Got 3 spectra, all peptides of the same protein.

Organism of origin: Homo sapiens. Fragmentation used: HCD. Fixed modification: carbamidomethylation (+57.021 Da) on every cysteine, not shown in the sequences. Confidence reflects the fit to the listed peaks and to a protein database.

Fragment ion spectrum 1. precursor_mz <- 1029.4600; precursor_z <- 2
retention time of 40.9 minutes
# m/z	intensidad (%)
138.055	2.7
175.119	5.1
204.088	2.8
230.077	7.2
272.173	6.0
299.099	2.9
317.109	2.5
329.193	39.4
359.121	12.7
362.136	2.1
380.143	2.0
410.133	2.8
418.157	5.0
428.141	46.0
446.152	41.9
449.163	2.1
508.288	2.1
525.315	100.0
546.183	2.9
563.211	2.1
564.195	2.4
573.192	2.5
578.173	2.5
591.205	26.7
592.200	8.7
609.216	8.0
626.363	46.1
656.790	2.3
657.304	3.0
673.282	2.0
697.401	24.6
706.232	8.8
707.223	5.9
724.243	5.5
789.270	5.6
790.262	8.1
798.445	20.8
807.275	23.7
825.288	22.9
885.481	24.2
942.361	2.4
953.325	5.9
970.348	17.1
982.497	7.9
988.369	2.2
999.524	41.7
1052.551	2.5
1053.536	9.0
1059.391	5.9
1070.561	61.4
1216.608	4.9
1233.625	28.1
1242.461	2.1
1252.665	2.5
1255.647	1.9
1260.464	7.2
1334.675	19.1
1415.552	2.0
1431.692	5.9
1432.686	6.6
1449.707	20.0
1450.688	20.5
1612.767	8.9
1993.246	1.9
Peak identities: y1 = 175.119, internal DN = 230.077, y2 = 272.173, internal DNS-H2O = 299.099, internal DNS = 317.109, y3 = 329.193, b3 = 359.121, internal YDT-H2O = 362.136, internal YDT = 380.143, a4 = 418.157, b4-H2O = 428.141, b4 = 446.152, y5-NH3 = 508.288, y5 = 525.315, b5-H2O = 591.205, b5 = 609.216, y6 = 626.363, y7 = 697.401, b6-H2O = 706.232, b6-NH3 = 707.223, b6 = 724.243, y8 = 798.445, b7-H2O = 807.275, b7 = 825.288, y9 = 885.481, b8-H2O = 970.348, y10-NH3 = 982.497, y10 = 999.524, y11-H2O = 1052.551, y11-NH3 = 1053.536, b9 = 1059.391, y11 = 1070.561, y12-NH3 = 1216.608, y12 = 1233.625, b11-H2O = 1242.461, b11 = 1260.464, y13 = 1334.675, y14-H2O = 1431.692, y14-H2O isotope = 1432.686, y14 = 1449.707, y15 = 1612.767
Possible sequences:
1. [Acetyl]-SDNSYDTYANSTATPVGPR: 0.99

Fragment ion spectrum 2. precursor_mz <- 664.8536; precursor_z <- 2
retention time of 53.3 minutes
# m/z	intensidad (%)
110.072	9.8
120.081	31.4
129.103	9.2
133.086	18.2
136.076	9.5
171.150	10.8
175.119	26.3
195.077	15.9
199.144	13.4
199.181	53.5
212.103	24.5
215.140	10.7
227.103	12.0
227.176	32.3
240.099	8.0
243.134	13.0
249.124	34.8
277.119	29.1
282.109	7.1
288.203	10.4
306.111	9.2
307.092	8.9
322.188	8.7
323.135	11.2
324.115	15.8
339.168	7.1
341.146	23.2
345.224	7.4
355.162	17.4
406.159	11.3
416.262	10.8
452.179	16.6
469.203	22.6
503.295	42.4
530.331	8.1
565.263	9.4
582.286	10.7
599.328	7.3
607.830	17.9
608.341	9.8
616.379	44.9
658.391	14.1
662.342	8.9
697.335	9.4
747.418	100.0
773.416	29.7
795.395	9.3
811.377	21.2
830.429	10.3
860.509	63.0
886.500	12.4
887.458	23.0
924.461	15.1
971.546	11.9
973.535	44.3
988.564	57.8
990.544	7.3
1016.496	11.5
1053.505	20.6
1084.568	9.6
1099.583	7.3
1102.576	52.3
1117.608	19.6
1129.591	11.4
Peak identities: y1 = 175.119, b2-NH3 = 195.077, b2 = 212.103, internal PE = 227.103, b3-H2O = 323.135, b3 = 341.146, y3 = 345.224, internal PEQ = 355.162, y4 = 416.262, b4-NH3 = 452.179, b4 = 469.203, y5 = 503.295, b5-NH3 = 565.263, b5 = 582.286, y11^2 = 607.830, y6 = 616.379, y7 = 747.418, y8 = 860.509, y9 = 988.564, y10 = 1117.608
Possible sequences:
1. NPEQIMLSAAVR: 0.99

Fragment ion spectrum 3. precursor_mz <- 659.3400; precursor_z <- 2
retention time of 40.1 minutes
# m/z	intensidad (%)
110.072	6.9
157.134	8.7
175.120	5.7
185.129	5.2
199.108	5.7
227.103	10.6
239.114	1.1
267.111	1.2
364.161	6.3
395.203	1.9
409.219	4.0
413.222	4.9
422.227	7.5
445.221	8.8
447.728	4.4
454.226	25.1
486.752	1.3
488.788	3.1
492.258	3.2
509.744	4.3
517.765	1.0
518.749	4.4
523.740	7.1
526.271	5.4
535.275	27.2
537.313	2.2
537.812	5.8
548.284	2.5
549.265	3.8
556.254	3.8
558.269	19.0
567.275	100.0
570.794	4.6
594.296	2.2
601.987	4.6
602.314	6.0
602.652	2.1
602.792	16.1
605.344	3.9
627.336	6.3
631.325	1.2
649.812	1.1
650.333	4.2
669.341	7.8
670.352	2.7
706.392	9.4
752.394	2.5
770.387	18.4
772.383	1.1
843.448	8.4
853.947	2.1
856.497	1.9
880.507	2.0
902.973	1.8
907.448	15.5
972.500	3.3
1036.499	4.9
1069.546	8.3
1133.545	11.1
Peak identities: immonium H = 110.072, a2 = 157.134, y1 = 175.120, b2 = 185.129, internal PE-CO = 199.108, internal PE = 227.103, internal HT = 239.114, internal EH = 267.111, internal PEH = 364.161, y3 = 409.219, y7-CH4SO^2 = 422.227, y7-H2O^2 = 445.221, y7^2 = 454.226, y8-CH4SO^2 = 486.752, y4-CH4SO = 492.258, y8-H2O^2 = 509.744, y8^2 = 518.749, y9-CH4SO^2 = 535.275, b5 = 548.284, y4 = 556.254, y9-H2O^2 = 558.269, y9^2 = 567.275, y10-CH4SO^2 = 570.794, y10^2 = 602.792, y5-CH4SO = 605.344, p-CH4SO^2 = 627.336, b6-H2O = 631.325, p-H2O^2 = 650.333, y5 = 669.341, y6-CH4SO = 706.392, y6 = 770.387, y7-CH4SO = 843.448, y7 = 907.448, y8 = 1036.499, y9-CH4SO = 1069.546, y9 = 1133.545
Possible sequences:
1. LAPEHTLM[Oxidation]SFR: 0.99

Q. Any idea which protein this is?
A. Glycerophosphodiester phosphodiesterase domain-containing protein 5 (GDPD5, Q8WTR4).

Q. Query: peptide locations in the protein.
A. LAPEHTLMSFR (239-249), NPEQIMLSAAVR (529-540), SDNSYDTYANSTATPVGPR (572-590).

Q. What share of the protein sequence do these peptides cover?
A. 42/605 residues (7%).